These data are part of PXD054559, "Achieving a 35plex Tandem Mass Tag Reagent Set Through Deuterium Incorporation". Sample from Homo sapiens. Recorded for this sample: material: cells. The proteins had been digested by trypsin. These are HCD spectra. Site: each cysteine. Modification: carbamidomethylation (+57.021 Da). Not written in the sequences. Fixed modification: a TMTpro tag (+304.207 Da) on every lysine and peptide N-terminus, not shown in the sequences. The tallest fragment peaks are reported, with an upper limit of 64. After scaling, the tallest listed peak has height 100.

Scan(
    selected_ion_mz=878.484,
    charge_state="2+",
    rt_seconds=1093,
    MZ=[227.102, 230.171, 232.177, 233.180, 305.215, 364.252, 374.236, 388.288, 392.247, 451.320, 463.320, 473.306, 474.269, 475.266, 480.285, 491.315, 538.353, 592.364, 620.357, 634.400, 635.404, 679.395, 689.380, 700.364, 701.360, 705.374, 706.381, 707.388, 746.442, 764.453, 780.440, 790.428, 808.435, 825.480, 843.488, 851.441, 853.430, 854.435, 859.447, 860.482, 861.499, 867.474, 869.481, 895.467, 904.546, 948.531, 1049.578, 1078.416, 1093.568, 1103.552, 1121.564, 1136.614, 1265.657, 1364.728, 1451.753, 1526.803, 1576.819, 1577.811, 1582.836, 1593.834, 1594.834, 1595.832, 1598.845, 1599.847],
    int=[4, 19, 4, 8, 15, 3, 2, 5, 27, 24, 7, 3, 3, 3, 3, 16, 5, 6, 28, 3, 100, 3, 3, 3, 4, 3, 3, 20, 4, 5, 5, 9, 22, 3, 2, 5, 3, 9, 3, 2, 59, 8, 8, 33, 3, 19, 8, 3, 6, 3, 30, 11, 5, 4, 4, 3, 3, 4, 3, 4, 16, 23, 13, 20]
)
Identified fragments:
* 227.102 = int(PE)
* 305.215 = whole tag
* 364.252 = a1+
* 392.247 = b1+
* 451.320 = y1+
* 463.320 = a2+
* 473.306 = b2-H2O+
* 491.315 = b2+
* 538.353 = y2+
* 592.364 = a3+
* 620.357 = b3+
* 635.404 = y3+
* 679.395 = a4+
* 689.380 = b4-H2O+
* 707.388 = b4+
* 746.442 = y4-H2O+
* 764.453 = y4+
* 780.440 = a5+
* 790.428 = b5-H2O+
* 808.435 = b5+
* 843.488 = y5-H2O+
* 861.499 = y5+
* 867.474 = a6+
* 869.481 = precursor-H2O++
* 895.467 = b6+
* 948.531 = y6+
* 1049.578 = y7+
* 1093.568 = a8+
* 1103.552 = b8-H2O+
* 1121.564 = b8+
* 1136.614 = y8+
* 1265.657 = y9+
* 1364.728 = y10+
Call: SVESTSPEPSK [0.99]
PTMs: only the fixed ones
Calculated mass: 1754.9547 Da
Intensity explained: 73%
From protein: Protein SON (SON, P18583)
Residues: 278-288
Organism: Homo sapiens
Neutral mass: 1754.953 Da
Residues the ladder does not order: none